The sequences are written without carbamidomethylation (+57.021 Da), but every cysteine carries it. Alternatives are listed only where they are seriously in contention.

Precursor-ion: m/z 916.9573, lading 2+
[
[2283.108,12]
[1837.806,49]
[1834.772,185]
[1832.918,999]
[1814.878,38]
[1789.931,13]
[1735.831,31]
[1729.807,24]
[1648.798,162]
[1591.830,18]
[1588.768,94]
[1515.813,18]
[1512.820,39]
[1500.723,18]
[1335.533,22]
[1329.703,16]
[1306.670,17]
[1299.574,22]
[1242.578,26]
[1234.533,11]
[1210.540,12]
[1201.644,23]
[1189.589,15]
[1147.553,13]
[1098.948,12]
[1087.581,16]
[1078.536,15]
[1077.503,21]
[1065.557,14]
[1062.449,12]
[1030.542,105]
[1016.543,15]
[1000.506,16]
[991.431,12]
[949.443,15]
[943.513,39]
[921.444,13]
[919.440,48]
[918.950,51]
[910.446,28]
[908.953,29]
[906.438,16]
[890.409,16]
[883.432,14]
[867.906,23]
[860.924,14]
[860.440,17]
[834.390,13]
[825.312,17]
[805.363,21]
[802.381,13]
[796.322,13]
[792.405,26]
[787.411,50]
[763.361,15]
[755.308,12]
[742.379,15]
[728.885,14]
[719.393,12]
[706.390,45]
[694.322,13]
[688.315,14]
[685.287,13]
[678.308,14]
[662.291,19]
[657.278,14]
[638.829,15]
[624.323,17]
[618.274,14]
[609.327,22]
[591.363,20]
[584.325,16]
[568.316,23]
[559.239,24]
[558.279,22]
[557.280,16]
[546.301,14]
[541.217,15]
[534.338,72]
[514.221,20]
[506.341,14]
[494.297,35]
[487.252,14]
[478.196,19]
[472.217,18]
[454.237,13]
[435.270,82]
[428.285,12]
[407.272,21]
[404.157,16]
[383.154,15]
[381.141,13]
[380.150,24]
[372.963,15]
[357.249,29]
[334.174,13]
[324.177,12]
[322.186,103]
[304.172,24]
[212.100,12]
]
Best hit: LAHLVGDQDQFDSFLK - probable, 90%
Theoretical neutral mass: 1831.9105 Da; Explained intensity: 46%; Bonds covered: 9 of 15; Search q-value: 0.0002; Observed mass: 1831.900 Da; Order taken from the database: L1-A2, Q8-F11, F14-K16
Peak annotations: b3-H2O = 304.17, b3 = 322.19, y3 = 407.27, b4 = 435.27, y4 = 494.30, a5 = 506.34, b5 = 534.34, b6 = 591.36, y5 = 609.33, b7 = 706.39, y10 = 1242.58, y11 = 1299.57, y14 = 1648.80, parent = 1832.92

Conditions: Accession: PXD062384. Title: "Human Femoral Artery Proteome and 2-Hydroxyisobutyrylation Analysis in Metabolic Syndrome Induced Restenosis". Sample species: Homo sapiens. The proteins underwent trypsin digestion. Instrument | timsTOF Pro. Where isotope peaks gave a fragment's charge, it was converted to its singly charged m/z.